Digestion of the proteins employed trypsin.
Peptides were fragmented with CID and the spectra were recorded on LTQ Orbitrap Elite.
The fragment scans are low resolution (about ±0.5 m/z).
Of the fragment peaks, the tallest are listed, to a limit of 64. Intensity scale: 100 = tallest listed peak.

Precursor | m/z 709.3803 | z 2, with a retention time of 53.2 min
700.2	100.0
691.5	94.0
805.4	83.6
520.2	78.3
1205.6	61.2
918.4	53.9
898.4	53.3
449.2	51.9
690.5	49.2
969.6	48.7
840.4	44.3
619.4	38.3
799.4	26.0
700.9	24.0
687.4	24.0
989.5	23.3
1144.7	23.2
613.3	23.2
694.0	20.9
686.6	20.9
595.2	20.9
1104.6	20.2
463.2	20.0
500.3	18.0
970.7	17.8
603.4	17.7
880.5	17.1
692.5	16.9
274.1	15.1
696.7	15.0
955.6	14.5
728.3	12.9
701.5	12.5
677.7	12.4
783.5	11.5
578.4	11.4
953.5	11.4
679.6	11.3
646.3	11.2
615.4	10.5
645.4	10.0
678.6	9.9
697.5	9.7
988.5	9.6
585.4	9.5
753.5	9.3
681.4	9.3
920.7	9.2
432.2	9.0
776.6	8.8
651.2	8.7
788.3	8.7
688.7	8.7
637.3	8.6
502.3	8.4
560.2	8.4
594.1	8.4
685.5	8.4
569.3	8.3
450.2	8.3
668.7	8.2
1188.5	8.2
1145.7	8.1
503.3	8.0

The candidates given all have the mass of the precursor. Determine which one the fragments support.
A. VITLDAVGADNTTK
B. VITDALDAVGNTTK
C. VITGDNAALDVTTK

Candidate B.

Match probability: 99%
Peak annotations: 463.2 y4+; 500.3 b5+; 520.2 y5+; 585.4 a6+; 595.2 b6-H2O+; 603.4 y12++; 613.3 b6+; 619.4 y6+; 690.5 y7+; 700.2 prec-H2O++; 728.3 b7+; 799.4 b8+; 805.4 y8+; 880.5 b9-H2O+; 898.4 b9+; 918.4 y9+; 955.6 b10+; 989.5 y10+; 1104.6 y11+; 1205.6 y12+